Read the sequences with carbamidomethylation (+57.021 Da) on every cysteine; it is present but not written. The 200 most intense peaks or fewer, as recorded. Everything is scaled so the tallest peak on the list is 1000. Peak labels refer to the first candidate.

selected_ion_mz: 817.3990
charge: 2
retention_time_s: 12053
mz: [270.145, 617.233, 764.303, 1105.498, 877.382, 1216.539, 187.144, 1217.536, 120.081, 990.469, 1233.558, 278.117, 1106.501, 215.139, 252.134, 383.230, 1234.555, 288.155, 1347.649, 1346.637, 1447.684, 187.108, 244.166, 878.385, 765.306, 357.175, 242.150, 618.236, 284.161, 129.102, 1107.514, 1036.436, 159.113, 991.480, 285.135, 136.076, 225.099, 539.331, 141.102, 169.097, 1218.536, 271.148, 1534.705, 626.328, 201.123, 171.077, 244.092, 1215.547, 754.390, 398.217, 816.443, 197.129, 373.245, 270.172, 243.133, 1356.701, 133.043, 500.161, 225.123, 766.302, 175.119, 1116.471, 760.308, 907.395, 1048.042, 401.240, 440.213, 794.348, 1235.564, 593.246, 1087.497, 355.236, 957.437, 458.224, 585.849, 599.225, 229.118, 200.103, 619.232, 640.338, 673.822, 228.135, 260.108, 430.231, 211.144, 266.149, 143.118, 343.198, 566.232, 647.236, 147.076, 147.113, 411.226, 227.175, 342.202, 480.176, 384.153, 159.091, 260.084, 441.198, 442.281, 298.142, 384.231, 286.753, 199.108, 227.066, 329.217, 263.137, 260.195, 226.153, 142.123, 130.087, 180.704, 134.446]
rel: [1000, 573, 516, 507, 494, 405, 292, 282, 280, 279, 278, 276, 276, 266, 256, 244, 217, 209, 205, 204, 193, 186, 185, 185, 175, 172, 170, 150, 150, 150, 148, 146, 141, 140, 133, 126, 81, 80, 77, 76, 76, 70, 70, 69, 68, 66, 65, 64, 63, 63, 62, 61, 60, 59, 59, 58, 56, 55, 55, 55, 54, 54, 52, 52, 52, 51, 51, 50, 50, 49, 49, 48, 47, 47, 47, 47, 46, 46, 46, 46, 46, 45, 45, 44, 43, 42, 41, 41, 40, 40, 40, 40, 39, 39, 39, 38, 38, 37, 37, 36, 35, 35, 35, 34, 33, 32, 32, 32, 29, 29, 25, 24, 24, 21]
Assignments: 270.145 is b3-H2O | 617.233 is y5 | 764.303 is y6 | 1105.498 is y9 | 877.382 is y7 | 1216.539 is y10-NH3 | 187.144 is internal TL-CO | 1217.536 is y10-NH3 iso1 | 120.081 is imm F | 990.469 is y8 | 1233.558 is y10 | 278.117 is y2 | 1106.501 is y9 iso1 | 215.139 is internal TL | 383.230 is b4-H2O | 1234.555 is y10 iso1 | 288.155 is b3 | 1347.649 is y11 iso1 | 1346.637 is y11 | 1447.684 is y12 | 187.108 is b2 | 878.385 is y7 iso1 | 765.306 is y6 iso1 | 357.175 is internal LQD | 242.150 is internal LQ | 618.236 is y5 iso1 | 1107.514 is y9 iso2 | 159.113 is a2 | 991.480 is y8 iso1 | 285.135 is internal FH | 225.099 is internal HS | 169.097 is b2-H2O | 1218.536 is y10-NH3 iso2 | 271.148 is b3-H2O iso1 | 1534.705 is y13 | 201.123 is internal DL-CO | 244.092 is internal QD | 1215.547 is y10-H2O | 398.217 is internal LFH | 197.129 is internal TL-H2O | 373.245 is a4 | 133.043 is imm C(cam) | 401.240 is b4 | 1235.564 is y10 iso2 | 1087.497 is y9-H2O | 458.224 is internal TLQD | 599.225 is y5-H2O | 229.118 is internal DL | 673.822 is y11++ | 260.108 is y2-H2O | 430.231 is internal STLQ | 343.198 is internal TLQ | 227.175 is internal LL | 342.202 is internal DLL | 480.176 is y4 | 384.231 is b4-H2O iso1
Possible sequences:
* VSTLQDLLFHSDCV (high, 99%)
Monoisotopic mass: 1632.7818 Da
Error: +1.0 ppm
Neutral mass: 1632.783 Da

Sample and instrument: The sample was obtained from Homo sapiens. Sample conditions: material: peripheral blood mononuclear cell nuclear extract; treatment: none (nuclear proteome); extract: nuclear extract, FASP digest; method: label-free, SAX fractionation; fraction: SAX pH 3. Fragmentation | HCD.